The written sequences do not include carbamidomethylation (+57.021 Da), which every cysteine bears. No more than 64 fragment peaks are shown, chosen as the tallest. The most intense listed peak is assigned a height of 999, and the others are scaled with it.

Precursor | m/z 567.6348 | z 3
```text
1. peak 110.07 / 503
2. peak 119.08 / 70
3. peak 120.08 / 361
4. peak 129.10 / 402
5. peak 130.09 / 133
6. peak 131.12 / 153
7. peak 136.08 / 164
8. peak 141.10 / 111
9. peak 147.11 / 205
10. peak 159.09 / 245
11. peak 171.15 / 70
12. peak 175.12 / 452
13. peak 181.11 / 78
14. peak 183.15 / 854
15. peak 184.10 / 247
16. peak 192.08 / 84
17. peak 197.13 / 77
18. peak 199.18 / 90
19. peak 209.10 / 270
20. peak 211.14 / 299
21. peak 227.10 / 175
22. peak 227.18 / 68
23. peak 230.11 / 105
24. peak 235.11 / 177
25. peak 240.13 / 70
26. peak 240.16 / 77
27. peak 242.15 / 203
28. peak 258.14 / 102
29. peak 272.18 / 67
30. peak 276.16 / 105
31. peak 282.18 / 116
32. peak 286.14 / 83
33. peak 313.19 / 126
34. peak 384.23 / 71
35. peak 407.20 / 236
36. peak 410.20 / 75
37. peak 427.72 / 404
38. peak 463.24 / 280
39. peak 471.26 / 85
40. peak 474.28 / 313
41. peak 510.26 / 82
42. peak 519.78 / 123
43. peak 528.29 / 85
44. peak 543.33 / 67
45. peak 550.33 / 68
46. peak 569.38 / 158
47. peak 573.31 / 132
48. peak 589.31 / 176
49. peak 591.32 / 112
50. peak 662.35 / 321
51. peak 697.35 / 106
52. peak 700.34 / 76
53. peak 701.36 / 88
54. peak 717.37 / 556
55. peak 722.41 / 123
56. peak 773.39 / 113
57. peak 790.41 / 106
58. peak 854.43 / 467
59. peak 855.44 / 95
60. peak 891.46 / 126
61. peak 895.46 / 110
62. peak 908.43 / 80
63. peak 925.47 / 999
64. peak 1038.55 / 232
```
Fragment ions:
* 129.10 = y(1)-H2O
* 130.09 = y(1)-NH3
* 147.11 = y(1)
* 242.15 = b(2)
* 258.14 = y(2)-H2O
* 276.16 = y(2)
* 313.19 = b(3)
* 384.23 = b(4)
* 407.20 = y(3)
* 471.26 = b(5)
* 573.31 = y(5)-H2O
* 591.32 = y(5)
* 662.35 = y(6)
* 697.35 = b(7)
* 773.39 = y(7)-NH3
* 790.41 = y(7)
* 891.46 = y(8)
Possible identities: {"LQAASPELTQAAIMEK": "99%"}
Modified residues: none
Chemical formula: C73H125N19O25S
Error: +0.6 ppm
Share of listed intensity explained: 22%
Bond coverage: 12 of 15
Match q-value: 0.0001
Order not fixed by the main ion series: L1-Q2, P6-E7, A12-I13

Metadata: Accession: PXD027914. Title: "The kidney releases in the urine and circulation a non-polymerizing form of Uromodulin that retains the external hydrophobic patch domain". Sample species: Homo sapiens. The study asks whether a non-polymerizing form of uromodulin that keeps the external hydrophobic patch (THP+EHP) exists in urine and serum. Uromodulin was immunoprecipitated from human urine (after removing polymerizing THP) or from serum and digested with trypsin or chymotrypsin to map its C terminus by LC-MS/MS with different fragmentation modes. Conditions of this sample: material: urine; method: Orbitrap Exploris 480, FAIMS 3 compensation voltages, 180 min gradient. The enzyme used for digestion was trypsin. The spectra were recorded with HCD fragmentation.